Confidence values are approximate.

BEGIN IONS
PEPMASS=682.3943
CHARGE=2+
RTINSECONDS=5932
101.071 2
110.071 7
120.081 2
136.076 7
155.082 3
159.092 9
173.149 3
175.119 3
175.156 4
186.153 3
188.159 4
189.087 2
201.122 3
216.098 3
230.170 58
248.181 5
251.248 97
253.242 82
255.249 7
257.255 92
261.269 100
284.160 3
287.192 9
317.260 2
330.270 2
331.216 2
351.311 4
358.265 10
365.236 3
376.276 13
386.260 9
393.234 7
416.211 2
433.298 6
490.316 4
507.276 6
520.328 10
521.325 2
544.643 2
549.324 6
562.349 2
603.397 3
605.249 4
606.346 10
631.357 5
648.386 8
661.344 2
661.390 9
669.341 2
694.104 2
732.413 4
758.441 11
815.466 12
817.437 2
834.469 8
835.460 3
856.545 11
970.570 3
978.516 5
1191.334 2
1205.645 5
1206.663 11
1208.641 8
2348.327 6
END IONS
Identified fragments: 376.28 -> y1; 433.30 -> y2; 661.39 -> y4; 758.44 -> y5; 815.47 -> y6; 287.19 -> b1; 386.26 -> b2; 549.32 -> b3; 606.35 -> b4; 358.27 -> a2; 521.33 -> a3; 136.08 -> immonium Y; 230.17 -> intact tag
Peptide: [+229.1629]-GVYGPPMGK[+229.1629]
Posterior probability: 90%
Modifications: a TMT 6/10/11-plex tag on the N-terminus and a TMT 6/10/11-plex tag on K9
Calculated monoisotopic mass: 1362.7735 Da
Error: +0.4 ppm
Cleavages seen: 7 of 8
Measured neutral mass: 1362.774 Da
Order taken from the database: P6-M7

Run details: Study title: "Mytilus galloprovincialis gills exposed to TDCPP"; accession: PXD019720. The specimen is from Mytilus galloprovincialis. Conditions of this sample: run type: fraction series; material: gills; mixed conditions: control, solvent control (acetone) and TDCPP 10 µg/L at 7 and 28 days; extract: high pH reversed-phase peptide fraction; fraction: fraction 6. Protein cleavage by trypsin. Which instrument? LTQ Orbitrap Elite.